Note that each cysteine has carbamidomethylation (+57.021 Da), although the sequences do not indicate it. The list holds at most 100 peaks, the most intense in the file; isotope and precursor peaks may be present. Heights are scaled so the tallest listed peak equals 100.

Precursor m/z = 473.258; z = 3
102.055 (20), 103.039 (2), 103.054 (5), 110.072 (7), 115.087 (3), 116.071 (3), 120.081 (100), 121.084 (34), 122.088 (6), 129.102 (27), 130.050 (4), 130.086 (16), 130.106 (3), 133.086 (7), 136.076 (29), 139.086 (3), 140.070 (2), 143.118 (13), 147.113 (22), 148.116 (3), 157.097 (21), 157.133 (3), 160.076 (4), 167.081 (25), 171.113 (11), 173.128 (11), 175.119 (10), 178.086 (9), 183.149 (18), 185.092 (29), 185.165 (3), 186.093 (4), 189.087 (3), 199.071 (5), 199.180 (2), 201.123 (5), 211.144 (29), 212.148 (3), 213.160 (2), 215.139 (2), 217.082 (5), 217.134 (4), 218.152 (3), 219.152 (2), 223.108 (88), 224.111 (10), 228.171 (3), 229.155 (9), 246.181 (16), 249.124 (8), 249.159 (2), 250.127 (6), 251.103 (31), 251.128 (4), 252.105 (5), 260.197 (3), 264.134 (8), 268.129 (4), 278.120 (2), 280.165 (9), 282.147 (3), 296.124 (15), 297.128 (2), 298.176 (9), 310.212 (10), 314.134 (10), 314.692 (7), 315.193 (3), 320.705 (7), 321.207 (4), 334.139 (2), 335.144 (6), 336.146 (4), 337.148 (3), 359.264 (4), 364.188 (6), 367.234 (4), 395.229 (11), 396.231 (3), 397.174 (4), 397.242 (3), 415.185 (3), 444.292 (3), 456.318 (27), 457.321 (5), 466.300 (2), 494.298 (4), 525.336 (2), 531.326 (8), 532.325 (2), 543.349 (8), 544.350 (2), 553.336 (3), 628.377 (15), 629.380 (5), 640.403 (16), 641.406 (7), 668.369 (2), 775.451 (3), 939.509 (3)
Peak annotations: y1 +K at 147.113, y2 +V at 246.181, y3 +L at 359.264, y4 +P at 456.318, y5 +S at 543.349, y6 +P at 640.403, y6++ at 320.705, b2 +SY at 251.103, b3 +L at 364.188, y1-H2O at 129.102, y1-NH3 at 130.086, y2-H2O at 228.171, y2-NH3 at 229.155, y5-H2O at 525.336, y9-H2O at 939.509, a2 at 223.108, int. PSP-H2O at 264.134, int. LPS-H2O at 280.165, int. PSP at 282.147, int. PSE-H2O at 296.124, int. LPS at 298.176, int. PLV at 310.212, int. PSE at 314.134, int. PSPL at 395.229, int. SPLV at 397.242, int. PSET at 415.185, int. PSPLV at 494.298, imm(E) at 102.055, imm(Y) at 136.076, y1-H2O iso1 at 130.106, y1 iso1 at 148.116, a2 iso1 at 224.111, b2 iso1 at 252.105, int. PSE-H2O iso1 at 297.128, y6++ iso1 at 321.207, int. PSPL iso1 at 396.231, y4 iso1 at 457.321, y5 iso1 at 544.350, y6 iso1 at 641.406
What it could be: {"SYLPSETPSPLVK": "almost certain, 99%"}
Modifications: none | Theoretical neutral mass: 1416.7500 Da | Intensity explained: 48% | Cleavages seen: 8 of 12 | Measured neutral mass: 1416.752 Da

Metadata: The peptides come from proteins digested with trypsin. Fragmentation technique: HCD.